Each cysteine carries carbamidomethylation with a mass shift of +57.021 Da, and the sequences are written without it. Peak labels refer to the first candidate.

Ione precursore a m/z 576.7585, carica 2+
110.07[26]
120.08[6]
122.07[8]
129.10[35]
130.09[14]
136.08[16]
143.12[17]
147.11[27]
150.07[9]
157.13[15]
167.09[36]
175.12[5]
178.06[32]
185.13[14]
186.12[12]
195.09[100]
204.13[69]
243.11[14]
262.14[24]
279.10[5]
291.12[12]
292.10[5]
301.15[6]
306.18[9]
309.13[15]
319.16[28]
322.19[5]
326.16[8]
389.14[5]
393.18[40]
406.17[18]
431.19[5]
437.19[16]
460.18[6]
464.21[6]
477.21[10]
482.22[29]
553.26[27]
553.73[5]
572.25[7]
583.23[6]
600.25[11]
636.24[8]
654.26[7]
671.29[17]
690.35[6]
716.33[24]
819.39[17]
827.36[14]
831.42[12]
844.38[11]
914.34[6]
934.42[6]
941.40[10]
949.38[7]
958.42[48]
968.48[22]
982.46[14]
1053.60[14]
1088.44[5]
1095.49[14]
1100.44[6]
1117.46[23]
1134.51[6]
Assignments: imm(H) at 110.07, y1-H2O at 129.10, y1-NH3 at 130.09, imm(Y) at 136.08, y1 at 147.11, y2-H2O at 186.12, y2 at 204.13, y3-H2O at 301.15, y3 at 319.16, int YNQ at 406.17, y4-H2O at 464.21, y4 at 482.22, y5 at 553.26, a5 at 572.25, b5-NH3 at 583.23, b5 at 600.25, b6-NH3 at 654.26, b6 at 671.29, b8 at 949.38, y9 at 1095.49
Candidate sequences:
- GYNQHAYDGK, almost certain
Theoretical neutral mass: 1151.4996 Da
Precursor mass error: +2.5 ppm
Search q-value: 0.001
Precursor neutral mass: 1151.502 Da

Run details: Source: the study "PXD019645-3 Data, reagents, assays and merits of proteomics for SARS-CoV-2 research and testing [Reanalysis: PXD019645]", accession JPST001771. Sample details: material: cells. The peptides result from digestion with trypsin. For these measurements the instrument was Orbitrap Fusion Lumos.